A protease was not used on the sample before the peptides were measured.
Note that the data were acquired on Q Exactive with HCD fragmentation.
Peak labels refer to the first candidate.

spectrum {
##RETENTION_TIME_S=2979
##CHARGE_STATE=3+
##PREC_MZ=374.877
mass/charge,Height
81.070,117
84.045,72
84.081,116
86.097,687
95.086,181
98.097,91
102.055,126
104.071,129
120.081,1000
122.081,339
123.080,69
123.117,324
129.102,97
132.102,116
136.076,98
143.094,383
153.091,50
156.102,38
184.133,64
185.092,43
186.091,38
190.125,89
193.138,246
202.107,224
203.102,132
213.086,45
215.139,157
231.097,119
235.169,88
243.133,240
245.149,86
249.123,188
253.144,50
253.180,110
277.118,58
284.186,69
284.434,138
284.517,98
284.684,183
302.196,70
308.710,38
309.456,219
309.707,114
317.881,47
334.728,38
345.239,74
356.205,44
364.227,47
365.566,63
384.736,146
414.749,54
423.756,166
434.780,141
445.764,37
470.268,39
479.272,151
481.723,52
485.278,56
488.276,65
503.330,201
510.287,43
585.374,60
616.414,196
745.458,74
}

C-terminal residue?
It is leucine or isoleucine (L/I).

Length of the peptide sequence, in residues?
Residue count: 9.

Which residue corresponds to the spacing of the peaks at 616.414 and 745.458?
The two peaks differ by 129.044; this matches glutamate (E), residue mass 129.043.

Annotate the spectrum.
m/z 132.10: y1
m/z 503.33: y4
m/z 616.41: y5
m/z 308.71: y5++
m/z 745.46: y6
m/z 423.76: y7++
m/z 488.28: y8++
m/z 277.12: b2
m/z 364.23: y6-H2O++
m/z 414.75: y7-H2O++
m/z 479.27: y8-H2O++
m/z 249.12: a2
m/z 84.05: imm(E-H2O)
m/z 84.08: imm(K-NH3)
m/z 86.10: imm(L/I)
m/z 102.06: imm(E)
m/z 120.08: imm(F)

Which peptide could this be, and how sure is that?
FETEISRKL (confidence 0.99)